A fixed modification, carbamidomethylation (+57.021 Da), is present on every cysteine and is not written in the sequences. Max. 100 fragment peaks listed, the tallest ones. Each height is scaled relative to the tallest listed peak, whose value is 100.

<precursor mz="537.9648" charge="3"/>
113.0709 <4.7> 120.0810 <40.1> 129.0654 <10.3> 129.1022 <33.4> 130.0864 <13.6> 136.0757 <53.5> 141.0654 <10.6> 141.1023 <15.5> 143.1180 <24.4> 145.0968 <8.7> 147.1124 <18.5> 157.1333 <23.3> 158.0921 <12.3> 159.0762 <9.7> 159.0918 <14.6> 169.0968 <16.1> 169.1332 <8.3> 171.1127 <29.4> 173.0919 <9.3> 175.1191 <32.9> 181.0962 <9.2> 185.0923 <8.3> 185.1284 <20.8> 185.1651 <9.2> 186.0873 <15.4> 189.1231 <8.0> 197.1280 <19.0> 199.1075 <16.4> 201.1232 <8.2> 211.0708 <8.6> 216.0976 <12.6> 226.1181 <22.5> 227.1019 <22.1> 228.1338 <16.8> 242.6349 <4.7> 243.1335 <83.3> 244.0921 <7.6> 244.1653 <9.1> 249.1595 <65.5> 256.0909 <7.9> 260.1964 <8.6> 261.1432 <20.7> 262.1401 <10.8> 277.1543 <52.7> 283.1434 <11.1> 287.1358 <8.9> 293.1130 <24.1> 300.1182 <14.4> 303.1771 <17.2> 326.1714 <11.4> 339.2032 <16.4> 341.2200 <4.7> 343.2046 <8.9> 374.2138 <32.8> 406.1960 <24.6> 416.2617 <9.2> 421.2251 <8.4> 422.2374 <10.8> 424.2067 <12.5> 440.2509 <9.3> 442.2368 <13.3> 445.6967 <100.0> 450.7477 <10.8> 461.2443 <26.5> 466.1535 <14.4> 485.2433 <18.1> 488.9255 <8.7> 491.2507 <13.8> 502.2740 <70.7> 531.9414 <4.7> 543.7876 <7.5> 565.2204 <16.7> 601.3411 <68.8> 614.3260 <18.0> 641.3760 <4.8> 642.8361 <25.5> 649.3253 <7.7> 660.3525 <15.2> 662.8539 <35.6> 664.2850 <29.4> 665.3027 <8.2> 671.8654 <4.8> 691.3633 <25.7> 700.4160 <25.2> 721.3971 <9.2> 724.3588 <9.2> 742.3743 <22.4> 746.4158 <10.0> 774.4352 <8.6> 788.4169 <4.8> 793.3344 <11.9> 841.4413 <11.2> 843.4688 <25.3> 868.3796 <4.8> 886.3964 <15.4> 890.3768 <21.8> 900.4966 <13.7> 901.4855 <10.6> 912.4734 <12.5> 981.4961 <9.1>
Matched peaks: y1 = 175.1191 | y3 = 303.1771 | y4 = 374.2138 | y5 = 502.2740 | y6 = 601.3411 | y7 = 700.4160 | y14²⁺ = 721.3971 | b2 = 171.1127 | b9 = 912.4734 | y1-NH3 = 158.0921 | y5-NH3 = 485.2433 | a2 = 143.1180
Interpretation: VAPQITSSQVVQAGAR
Match confidence: fairly high
Matched intensity: 19%
Cleavages seen: 7 of 15
Measured neutral mass: 1610.873 Da
Order taken from the database: V1-A2, P3-Q9, G14-A15

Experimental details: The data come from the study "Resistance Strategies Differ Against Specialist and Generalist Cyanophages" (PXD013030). Sample details: organism: Synechococcus; treatment: uninfected. The peptides result from digestion with trypsin. The instrument was Q Exactive, and the fragmentation method was HCD.